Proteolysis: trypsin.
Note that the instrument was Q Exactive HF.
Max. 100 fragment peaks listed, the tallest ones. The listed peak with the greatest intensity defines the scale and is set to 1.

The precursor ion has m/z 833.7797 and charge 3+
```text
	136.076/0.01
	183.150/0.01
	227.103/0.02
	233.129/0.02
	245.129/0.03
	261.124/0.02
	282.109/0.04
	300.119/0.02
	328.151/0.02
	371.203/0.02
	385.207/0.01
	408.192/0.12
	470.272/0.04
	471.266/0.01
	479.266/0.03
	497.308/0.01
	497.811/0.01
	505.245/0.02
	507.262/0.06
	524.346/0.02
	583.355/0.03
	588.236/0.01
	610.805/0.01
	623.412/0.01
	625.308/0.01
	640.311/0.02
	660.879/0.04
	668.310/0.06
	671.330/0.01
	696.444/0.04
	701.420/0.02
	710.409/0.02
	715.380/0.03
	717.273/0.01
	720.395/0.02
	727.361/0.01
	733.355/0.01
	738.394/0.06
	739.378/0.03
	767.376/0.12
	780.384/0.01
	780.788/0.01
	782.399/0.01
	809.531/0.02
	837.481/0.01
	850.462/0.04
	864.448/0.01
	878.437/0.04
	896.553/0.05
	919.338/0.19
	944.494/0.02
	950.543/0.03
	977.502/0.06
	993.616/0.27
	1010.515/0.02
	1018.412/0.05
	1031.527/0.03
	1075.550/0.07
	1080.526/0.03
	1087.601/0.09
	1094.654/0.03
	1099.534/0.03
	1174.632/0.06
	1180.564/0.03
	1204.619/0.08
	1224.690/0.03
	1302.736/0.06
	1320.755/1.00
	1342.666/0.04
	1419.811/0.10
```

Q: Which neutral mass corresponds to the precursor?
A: M = (m/z − 1.00728) × 3 = 2498.317 Da.

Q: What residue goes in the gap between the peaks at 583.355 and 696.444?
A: Subtraction gives 113.089, which matches the residue mass of leucine or isoleucine (L/I) (113.084).

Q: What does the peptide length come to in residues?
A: Peptide length = 22 residues.

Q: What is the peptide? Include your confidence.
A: DSPLPYPFYVPETPSLLIVHSK - 0.99

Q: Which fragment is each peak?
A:
1320.755,y12
993.616,y9
408.192,int YPF
767.376,int PYPFYV
1419.811,y13
507.262,int PFYV
668.310,int PYPFY
1302.736,y12-H2O
896.553,y8
470.272,y4
282.109,b3-H2O
660.879,y12++
696.444,y6
583.355,y5
715.380,int PLPYPF
245.129,int PF
1094.654,y10
371.203,y3
809.531,y7
505.245,int PYPF
328.151,int PET
710.409,y13++
261.124,int PY
524.346,int PSLLI
300.119,b3
227.103,int PE
233.129,int PY-CO
623.412,int PSLLIV
497.811,y9++ isotope
497.308,y9++
136.076,imm(Y)
733.355,int PFYVPE

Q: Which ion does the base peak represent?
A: m/z 1320.755 is identified as y12, representing the last 12 residues (PETPSLLIVHSK), charge 1+.

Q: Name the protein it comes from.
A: Phospholipase (BN1205_107790, B9QME1, Toxoplasma gondii), residues 303 to 324.